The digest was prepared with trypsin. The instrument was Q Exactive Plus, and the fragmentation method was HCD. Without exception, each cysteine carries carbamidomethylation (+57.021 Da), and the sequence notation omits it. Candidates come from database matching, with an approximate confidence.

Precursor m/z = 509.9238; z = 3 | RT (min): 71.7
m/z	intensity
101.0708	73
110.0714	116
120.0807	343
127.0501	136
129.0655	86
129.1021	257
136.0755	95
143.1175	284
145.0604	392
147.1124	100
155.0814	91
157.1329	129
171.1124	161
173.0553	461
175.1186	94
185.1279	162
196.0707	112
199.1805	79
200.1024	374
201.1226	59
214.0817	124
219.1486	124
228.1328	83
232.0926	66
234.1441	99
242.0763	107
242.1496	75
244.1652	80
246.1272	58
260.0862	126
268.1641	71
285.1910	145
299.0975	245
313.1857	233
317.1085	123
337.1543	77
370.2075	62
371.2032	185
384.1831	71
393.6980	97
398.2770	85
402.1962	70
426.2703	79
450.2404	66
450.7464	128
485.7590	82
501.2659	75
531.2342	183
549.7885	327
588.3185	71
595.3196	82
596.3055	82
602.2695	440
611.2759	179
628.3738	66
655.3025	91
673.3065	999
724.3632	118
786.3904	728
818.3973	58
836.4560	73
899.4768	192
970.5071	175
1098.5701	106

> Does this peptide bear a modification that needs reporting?
Modifications to report: none.

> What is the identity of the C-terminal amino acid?
It is lysine (K).

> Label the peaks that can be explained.
y1 +K at 147.1124 | y2 +S at 234.1441 | y3 +H at 371.2032 | y4 +C at 531.2342 | y5 +A at 602.2695 | y6 +A at 673.3065 | y6²⁺ at 337.1543 | y7 +L at 786.3904 | y7²⁺ at 393.6980 | y8 +L at 899.4768 | y8²⁺ at 450.2404 | y9 +A at 970.5071 | y9²⁺ at 485.7590 | y11 +GA at 1098.5701 | y11²⁺ at 549.7885 | b2 +DG at 173.0553 | b3 +S at 260.0862 | b4 +G at 317.1085 | y1-H2O at 129.1021 | y6-H2O at 655.3025 | b3-H2O at 242.0763 | b4-H2O at 299.0975 | b8-H2O at 611.2759 | b9-H2O at 724.3632 | a2 at 145.0604 | a3 at 232.0926 | internal GA-CO at 101.0708 | internal GA at 129.0655 | internal GI-CO at 143.1175 | internal AL-CO at 157.1329 | internal GI at 171.1124 | internal AL at 185.1279 | internal GAA at 200.1024 | internal GIG at 228.1328 | internal IGA at 242.1496 | internal IGAA at 313.1857 | H immonium at 110.0714

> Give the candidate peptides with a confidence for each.
DGSGIGAALLAACHSK [almost certain]

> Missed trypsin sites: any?
There are none.

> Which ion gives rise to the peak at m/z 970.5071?
m/z 970.5071, ion y9, the last 9 residues (ALLAACHSK), charge 1+.